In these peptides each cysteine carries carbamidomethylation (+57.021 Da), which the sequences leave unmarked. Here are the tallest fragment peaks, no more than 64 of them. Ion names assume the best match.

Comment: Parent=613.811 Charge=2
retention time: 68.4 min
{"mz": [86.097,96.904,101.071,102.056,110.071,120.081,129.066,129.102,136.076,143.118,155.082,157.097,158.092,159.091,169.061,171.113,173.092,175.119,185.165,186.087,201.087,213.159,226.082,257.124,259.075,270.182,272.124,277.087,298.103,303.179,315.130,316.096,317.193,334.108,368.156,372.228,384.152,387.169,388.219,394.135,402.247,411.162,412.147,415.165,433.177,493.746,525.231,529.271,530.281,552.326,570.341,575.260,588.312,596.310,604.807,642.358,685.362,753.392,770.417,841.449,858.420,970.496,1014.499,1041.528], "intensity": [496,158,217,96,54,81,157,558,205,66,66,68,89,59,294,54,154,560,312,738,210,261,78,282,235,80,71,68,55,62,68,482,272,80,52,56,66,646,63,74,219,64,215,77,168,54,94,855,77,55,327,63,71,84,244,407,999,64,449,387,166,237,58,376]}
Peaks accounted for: y1 175.119; y3 317.193; y5 529.271; y6 642.358; y7 770.417; y8 841.449; y9 970.496; y10 1041.528; b2 186.087; b3 257.124; y7-NH3 753.392; b2-NH3 169.061; b4-H2O 368.156; a2 158.092; precursor-H2O²⁺ 604.807; AE-CO internal 173.092; AE internal 201.087; AEA internal 272.124; immonium L/I 86.097; immonium Q 101.071; immonium E 102.056
Putative peptide: GQAEAQLPDAAR (99%)
Modifications: none; Calculated mass: 1225.6051 Da; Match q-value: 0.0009; Precursor neutral mass: 1225.607 Da; Order taken from the database: G1-Q2, P8-D9

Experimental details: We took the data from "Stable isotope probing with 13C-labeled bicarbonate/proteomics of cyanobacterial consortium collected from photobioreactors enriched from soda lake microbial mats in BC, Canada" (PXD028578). Derived from Phormidium sp. OSCR. Experimental condition: material: cell pellet; treatment: 13C-bicarbonate (2% 13C); setting: stirred photobioreactor, 16:8 h light:dark. Digested with trypsin. MS2 spectra: HCD, acquired on Q Exactive.